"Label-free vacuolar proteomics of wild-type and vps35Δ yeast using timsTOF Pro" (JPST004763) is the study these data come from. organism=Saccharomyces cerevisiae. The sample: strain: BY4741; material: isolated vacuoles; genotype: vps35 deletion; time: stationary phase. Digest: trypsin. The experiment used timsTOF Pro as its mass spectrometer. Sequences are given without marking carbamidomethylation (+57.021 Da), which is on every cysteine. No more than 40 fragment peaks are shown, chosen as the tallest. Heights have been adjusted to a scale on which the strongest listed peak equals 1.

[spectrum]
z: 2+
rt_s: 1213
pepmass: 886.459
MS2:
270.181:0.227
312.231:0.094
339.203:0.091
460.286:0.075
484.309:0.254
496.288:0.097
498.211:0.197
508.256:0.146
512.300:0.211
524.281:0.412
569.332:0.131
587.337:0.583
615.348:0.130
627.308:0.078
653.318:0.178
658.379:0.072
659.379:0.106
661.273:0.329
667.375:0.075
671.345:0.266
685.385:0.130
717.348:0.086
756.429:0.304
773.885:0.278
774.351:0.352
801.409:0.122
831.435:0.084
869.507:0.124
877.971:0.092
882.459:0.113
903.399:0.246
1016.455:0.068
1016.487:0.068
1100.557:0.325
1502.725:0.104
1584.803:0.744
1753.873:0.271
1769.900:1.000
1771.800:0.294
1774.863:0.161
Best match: VAVLTSNALEIYCYR
How sure: 0.99
Modified residues: only the fixed ones; Explained intensity: 29%; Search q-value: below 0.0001; Observed mass: 1770.903 Da; Stretches of unproven order: V1-A2, L4-T5, S6-N7, C13-R15
Assignments: b3+ at 270.181 | b5+ at 484.309 | y3+ at 498.211 | y4+ at 661.273 | b7-H2O+ at 667.375 | b7+ at 685.385 | b8+ at 756.429 | y5+ at 774.351 | y13++ at 801.409 | b9+ at 869.507 | y6+ at 903.399 | y7+ at 1016.487 | y12+ at 1502.725